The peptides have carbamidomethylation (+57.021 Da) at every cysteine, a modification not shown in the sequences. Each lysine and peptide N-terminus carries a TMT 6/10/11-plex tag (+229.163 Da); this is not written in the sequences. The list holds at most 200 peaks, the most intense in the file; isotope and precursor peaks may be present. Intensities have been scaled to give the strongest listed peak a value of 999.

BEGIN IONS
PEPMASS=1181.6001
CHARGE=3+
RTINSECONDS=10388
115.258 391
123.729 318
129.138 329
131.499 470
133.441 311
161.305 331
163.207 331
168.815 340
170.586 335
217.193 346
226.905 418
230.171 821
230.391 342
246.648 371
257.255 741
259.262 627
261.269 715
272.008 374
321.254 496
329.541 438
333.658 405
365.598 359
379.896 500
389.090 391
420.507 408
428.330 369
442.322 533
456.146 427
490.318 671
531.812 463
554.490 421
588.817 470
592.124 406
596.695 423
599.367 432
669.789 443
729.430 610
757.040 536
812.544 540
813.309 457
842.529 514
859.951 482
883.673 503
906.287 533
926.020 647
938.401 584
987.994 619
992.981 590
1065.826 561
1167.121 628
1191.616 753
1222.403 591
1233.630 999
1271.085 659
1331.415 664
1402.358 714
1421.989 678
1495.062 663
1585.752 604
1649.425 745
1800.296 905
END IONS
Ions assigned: 129.14 reporter | 230.17 whole tag | 442.32 b2 | 490.32 y2 | 729.43 b5 | 1191.62 y9 | 1233.63 b10
Likeliest peptide: VLATDGDNFAPNNQLEYFISSNNAEVNK (confidence 60%); alternatively anything else (confidence 40%)
Measured neutral mass: 3541.778 Da

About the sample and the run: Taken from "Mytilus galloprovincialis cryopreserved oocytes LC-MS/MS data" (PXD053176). The analysed material came from Mytilus galloprovincialis. The sample: material: oocytes; multiplexed conditions: seawater control, DMSO 1.5 M, ethylene glycol 1.5 M, each cryoprotectant with flash freezing or monitored slow freezing; fraction: 4. Digestion of the proteins employed trypsin. The mass spectrometer was LTQ Orbitrap Elite.